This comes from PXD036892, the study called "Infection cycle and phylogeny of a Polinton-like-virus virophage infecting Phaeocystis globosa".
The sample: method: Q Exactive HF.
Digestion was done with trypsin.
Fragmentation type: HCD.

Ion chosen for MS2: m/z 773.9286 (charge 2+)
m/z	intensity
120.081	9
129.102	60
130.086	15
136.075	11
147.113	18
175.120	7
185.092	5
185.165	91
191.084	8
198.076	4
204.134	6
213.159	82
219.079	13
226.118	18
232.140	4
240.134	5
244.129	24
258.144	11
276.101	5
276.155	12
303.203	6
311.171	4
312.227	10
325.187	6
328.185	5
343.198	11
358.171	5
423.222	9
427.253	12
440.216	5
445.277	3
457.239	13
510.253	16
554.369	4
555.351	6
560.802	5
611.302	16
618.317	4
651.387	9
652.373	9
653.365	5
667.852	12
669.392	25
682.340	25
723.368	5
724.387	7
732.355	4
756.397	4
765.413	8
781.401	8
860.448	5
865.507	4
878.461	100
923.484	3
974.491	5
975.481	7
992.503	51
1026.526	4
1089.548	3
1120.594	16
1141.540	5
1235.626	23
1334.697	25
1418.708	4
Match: VIVDKNPVATSFEK
P(correct): 0.99
Alternatives: n/a
PTMs: none | Elemental formula: C70H115N17O22 | Precursor error: +1.5 ppm | Matched intensity: 83% | Bond coverage: 13 of 13 | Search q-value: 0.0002
Annotated peaks:
m/z 147.113: y1
m/z 276.155: y2
m/z 423.222: y3
m/z 510.253: y4
m/z 611.302: y5
m/z 682.340: y6
m/z 781.401: y7
m/z 878.461: y8
m/z 992.503: y9
m/z 1120.594: y10
m/z 560.802: y10^2+
m/z 1235.626: y11
m/z 618.317: y11^2+
m/z 1334.697: y12
m/z 667.852: y12^2+
m/z 724.387: y13^2+
m/z 213.159: b2
m/z 312.227: b3
m/z 427.253: b4
m/z 555.351: b5
m/z 669.392: b6
m/z 865.507: b8
m/z 129.102: y1-18
m/z 130.086: y1-17
m/z 258.144: y2-18
m/z 860.448: y8-18
m/z 974.491: y9-18
m/z 975.481: y9-17
m/z 651.387: b6-18
m/z 185.165: a2
m/z 765.413: p-17^2+
m/z 244.129: int. DK
m/z 311.171: int. NPV
m/z 328.185: int. IVD
m/z 343.198: int. VDK
m/z 358.171: int. DKN
m/z 457.239: int. VDKN
m/z 120.081: imm F